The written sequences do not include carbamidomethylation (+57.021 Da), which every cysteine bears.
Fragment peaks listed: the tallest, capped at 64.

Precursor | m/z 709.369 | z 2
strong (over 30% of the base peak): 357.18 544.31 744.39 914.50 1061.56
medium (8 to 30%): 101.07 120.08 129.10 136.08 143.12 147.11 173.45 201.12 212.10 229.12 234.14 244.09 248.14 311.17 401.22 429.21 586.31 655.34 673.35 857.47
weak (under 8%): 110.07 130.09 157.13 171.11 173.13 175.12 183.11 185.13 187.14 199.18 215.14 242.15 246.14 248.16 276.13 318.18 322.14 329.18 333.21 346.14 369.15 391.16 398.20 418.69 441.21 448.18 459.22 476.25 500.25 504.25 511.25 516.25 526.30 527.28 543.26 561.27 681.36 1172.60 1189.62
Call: LDQFGLAEPNVSK (high)
Modified residues: none; Calculated mass: 1416.7249 Da; Intensity explained: 84%; Backbone bonds with an ion: 10 of 12; Protein match: Protein translocase subunit SecD (secD, A0AA86E373); Protein positions: 151-163; Protein's organism: Sulfurospirillum multivorans; Neutral mass: 1416.723 Da
Fragment annotation: 147.11 -> y1, 234.14 -> y2, 333.21 -> y3, 544.31 -> y5, 673.35 -> y6, 744.39 -> y7, 857.47 -> y8, 914.50 -> y9, 1061.56 -> y10, 1189.62 -> y11, 229.12 -> b2, 357.18 -> b3, 504.25 -> b4, 561.27 -> b5, 129.10 -> y1-18, 130.09 -> y1-17, 526.30 -> y5-18, 527.28 -> y5-17, 655.34 -> y6-18, 1172.60 -> y11-17, 586.31 -> y11-18^2, 543.26 -> b5-18, 201.12 -> a2, 329.18 -> a3, 476.25 -> a4, 143.12 -> int. GL-28, 157.13 -> int. LA-28, 171.11 -> int. GL, 185.13 -> int. LA, 212.10 -> int. PN, 242.15 -> int. GLA, 244.09 -> int. DQ, 248.14 -> int. QF-28, 276.13 -> int. QF, 311.17 -> int. PNV, 318.18 -> int. FGL, 391.16 -> int. DQF, 398.20 -> int. PNVS, 448.18 -> int. DQFG, 101.07 -> imm(Q), 120.08 -> imm(F)

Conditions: Species listed for the study: Sulfurospirillum multivorans and Sulfurospirillum cavolei NBRC 109482. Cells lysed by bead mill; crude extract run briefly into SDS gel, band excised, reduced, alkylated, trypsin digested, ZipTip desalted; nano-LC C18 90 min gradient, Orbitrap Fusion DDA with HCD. Protease: trypsin. Instrument = Orbitrap Fusion; fragmentation = HCD.